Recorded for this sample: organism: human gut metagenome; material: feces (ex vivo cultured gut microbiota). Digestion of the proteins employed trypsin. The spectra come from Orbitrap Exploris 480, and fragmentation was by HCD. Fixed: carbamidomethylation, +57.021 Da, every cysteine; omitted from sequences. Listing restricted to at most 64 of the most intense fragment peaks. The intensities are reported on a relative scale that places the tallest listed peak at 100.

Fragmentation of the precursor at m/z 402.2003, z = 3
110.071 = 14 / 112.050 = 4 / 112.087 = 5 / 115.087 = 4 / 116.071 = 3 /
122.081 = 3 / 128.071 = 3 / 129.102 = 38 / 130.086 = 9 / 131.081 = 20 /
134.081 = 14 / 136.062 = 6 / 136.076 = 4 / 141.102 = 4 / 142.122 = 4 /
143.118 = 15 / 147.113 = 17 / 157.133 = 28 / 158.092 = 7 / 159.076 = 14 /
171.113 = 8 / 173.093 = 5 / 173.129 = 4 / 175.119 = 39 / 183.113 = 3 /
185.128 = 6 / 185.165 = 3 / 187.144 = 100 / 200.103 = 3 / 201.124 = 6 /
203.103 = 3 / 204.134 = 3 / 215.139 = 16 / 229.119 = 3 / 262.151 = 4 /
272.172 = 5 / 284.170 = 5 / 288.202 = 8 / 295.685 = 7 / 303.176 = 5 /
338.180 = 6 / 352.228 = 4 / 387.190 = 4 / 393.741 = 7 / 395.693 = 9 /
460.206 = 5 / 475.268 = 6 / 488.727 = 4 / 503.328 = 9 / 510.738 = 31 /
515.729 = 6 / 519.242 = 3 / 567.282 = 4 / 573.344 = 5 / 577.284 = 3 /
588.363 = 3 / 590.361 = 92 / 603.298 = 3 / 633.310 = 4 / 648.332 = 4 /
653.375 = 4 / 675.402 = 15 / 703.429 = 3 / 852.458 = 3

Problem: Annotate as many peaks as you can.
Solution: 112.087 is imm(R-NH3) | 157.133 is a2 | 158.092 is y1-NH3 | 175.119 is y1 | 185.128 is b2 | 303.176 is y3 | 338.180 is y6²⁺ | 387.190 is b7²⁺ | 395.693 is y7²⁺ | 460.206 is y8²⁺ | 510.738 is y9²⁺ | 519.242 is y5 | 567.282 is y10²⁺

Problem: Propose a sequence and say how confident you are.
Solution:
1) ALTEDRSEAGR | 99%

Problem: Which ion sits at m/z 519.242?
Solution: The peak at m/z 519.242 is the ion y5, which here means the last 5 residues (SEAGR), charge 1+.

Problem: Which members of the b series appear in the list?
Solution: b2 and b7.

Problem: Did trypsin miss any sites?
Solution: Count: 1. Location: after R6.

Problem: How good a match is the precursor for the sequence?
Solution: Using the theoretical m/z of 402.2021, one obtains an error of -4.4 ppm.